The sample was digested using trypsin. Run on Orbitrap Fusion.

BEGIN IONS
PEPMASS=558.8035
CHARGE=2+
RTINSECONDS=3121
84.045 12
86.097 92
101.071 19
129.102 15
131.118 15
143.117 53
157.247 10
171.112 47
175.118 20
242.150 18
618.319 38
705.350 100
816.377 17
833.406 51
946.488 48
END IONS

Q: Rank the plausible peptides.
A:
- AVLQSGELSGR (almost certain, 99%)

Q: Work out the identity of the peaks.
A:
mz,ion
175.12,y1
618.32,y6
705.35,y7
833.41,y8
946.49,y9
171.11,b2
816.38,y8-17
143.12,a2
242.15,int(LQ)
84.05,imm. E-18
86.10,imm. L/I
101.07,imm. Q

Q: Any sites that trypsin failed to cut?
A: Zero.

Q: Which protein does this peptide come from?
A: Protein farnesyltransferase/geranylgeranyltransferase type-1 subunit alpha (CHLRE_01g016950v5, A0A2K3E5T8), residues 54 to 64.